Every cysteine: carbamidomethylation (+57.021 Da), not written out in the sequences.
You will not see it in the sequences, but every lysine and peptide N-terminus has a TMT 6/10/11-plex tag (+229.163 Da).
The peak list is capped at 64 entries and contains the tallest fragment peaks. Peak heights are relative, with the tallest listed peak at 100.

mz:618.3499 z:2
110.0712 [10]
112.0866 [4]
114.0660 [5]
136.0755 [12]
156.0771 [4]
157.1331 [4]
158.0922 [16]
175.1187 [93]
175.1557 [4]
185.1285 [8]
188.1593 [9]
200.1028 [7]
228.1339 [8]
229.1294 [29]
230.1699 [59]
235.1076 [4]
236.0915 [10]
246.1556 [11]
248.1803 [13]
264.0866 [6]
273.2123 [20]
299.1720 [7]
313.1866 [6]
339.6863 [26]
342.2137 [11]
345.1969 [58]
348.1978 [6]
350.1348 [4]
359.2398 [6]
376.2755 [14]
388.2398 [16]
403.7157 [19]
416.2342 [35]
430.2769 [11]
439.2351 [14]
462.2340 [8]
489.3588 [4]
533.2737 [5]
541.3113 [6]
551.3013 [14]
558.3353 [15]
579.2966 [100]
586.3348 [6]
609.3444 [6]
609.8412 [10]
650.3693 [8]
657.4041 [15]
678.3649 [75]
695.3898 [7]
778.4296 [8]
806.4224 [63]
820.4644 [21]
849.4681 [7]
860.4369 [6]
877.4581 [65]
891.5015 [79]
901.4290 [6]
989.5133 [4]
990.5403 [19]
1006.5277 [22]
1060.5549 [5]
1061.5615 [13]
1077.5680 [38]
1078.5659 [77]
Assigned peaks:
175.1187	y1+ +R
246.1556	y2+ +A
359.2398	y3+ +L
430.2769	y4+ +A
558.3353	y5+ +Q
657.4041	y6+ +V
820.4644	y7+ +Y
891.5015	y8+ +A
345.1969	b1+ +D
416.2342	b2+ +A
579.2966	b3+ +Y
678.3649	b4+ +V
806.4224	b5+ +Q
877.4581	b6+ +A
990.5403	b7+ +L
158.0922	y1-NH3+
229.1294	y2-NH3+
342.2137	y3-NH3+
541.3113	y5-NH3+
860.4369	b6-NH3+
388.2398	a2+
551.3013	a3+
650.3693	a4+
778.4296	a5+
849.4681	a6+
609.3444	prec-H2O++
609.8412	prec-NH3++
157.1331	internal-AL-CO
185.1285	internal-AL
200.1028	internal-QA
228.1339	internal-VQ
235.1076	internal-AY
299.1720	internal-VQA
313.1866	internal-QAL
462.2340	internal-AYVQ
112.0866	R-NH3 immonium
136.0755	Y immonium
230.1699	whole tag
Hits:
- DAYVQALAR, probability 99%
Calculated mass: 1234.6873 Da
Matched intensity: 73%
Bond coverage: 8 of 8
Measured neutral mass: 1234.685 Da

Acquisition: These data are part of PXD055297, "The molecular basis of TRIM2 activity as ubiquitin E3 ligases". Species in the dataset: Homo sapiens and Mus musculus. enzyme=trypsin. Peptides were fragmented with HCD.